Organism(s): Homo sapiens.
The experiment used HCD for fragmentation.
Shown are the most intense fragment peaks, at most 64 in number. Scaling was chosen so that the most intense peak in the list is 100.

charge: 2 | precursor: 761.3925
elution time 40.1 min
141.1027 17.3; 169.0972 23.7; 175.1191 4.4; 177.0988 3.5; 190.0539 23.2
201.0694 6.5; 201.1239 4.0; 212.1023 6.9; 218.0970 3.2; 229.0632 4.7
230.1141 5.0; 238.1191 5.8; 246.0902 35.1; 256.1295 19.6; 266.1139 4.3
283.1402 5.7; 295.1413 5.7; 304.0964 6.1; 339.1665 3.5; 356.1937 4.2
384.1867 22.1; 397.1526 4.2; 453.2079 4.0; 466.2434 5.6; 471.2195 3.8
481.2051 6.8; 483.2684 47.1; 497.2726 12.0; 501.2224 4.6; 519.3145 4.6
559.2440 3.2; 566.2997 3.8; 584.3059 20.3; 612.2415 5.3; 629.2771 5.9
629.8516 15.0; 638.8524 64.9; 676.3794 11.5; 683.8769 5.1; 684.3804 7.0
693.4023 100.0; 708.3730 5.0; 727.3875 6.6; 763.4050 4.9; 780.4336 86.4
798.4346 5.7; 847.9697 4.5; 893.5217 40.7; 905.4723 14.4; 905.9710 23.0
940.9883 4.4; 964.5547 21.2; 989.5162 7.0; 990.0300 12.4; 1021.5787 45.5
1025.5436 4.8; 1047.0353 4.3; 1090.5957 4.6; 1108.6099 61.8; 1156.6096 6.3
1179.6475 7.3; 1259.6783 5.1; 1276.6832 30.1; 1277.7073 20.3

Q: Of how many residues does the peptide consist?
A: 15 amino acid residues.

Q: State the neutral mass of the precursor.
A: 1520.770 Da, where the mass equals 2 times (m/z − 1.00728).

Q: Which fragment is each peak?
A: 141.10 -> PA-CO internal, 169.10 -> PA internal, 201.12 -> LS internal, 212.10 -> y2-H2O, 218.10 -> a2, 229.06 -> b2-NH3, 230.11 -> y2, 238.12 -> PAS-H2O internal, 246.09 -> b2, 256.13 -> PAS internal, 283.14 -> NPA internal, 384.19 -> PASGA internal, 397.15 -> b4-NH3, 466.24 -> y4-NH3, 483.27 -> y4, 497.27 -> PASGAL internal, 612.24 -> b7-NH3, 629.28 -> b7, 629.85 -> y13-H2O++, 638.85 -> y13++, 676.38 -> y6-NH3, 693.40 -> y6, 763.41 -> y7-NH3, 780.43 -> y7, 893.52 -> y8, 964.55 -> y9, 1021.58 -> y10, 1090.60 -> y11-H2O, 1108.61 -> y11, 1179.65 -> y12, 1259.68 -> y13-NH3, 1276.68 -> y13

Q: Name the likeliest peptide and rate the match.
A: {"MNPASGALSPLPRPN": "99%"}

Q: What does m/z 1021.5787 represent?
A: The peak at m/z 1021.5787 belongs to y10, i.e. the last 10 residues (GALSPLPRPN), charge 1+.